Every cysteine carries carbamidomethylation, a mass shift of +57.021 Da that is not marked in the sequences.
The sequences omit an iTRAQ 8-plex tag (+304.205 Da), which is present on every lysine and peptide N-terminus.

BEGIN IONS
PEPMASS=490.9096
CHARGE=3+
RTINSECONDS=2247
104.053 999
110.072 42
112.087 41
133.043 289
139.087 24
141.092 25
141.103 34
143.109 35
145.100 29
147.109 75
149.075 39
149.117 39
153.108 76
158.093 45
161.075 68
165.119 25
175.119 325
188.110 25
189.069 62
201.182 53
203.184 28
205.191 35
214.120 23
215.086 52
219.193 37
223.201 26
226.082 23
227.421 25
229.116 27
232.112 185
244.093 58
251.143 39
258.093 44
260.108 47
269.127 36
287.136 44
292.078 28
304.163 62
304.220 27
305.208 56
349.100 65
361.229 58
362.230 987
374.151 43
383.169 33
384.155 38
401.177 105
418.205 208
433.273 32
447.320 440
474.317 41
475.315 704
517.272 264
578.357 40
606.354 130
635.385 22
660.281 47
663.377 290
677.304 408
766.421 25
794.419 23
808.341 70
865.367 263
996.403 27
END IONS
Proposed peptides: {"GLMGMCVNER": "99%"}
Order taken from the database: none
Explained peaks:
- Imm-M, 104.053
- Imm-R-17, 112.087
- Imm-C(cam), 133.043
- y1-17, 158.093
- MG-28 internal, 161.075
- y1, 175.119
- MG internal, 189.069
- NE-18 internal, 226.082
- CV-28 internal, 232.112
- NE internal, 244.093
- CV internal, 260.108
- y2-17, 287.136
- MC internal, 292.078
- y2, 304.163
- GMC internal, 349.100
- b1, 362.230
- CVN internal, 374.151
- y3-17, 401.177
- y3, 418.205
- a2, 447.320
- b2, 475.315
- y4, 517.272
- a3, 578.357
- b3, 606.354
- a4, 635.385
- y5-17, 660.281
- b4, 663.377
- y5, 677.304
- a5, 766.421
- b5, 794.419
- y6, 808.341
- y7, 865.367
- y8, 996.403

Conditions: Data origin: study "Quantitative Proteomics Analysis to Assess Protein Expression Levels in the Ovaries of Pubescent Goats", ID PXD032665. Sample from Capra hircus. Sample conditions: strain: Anhui white goat; material: ovary; itraq mix: prepubertal and pubertal ovaries. Enzyme: trypsin. Spectra were acquired on Q Exactive HF.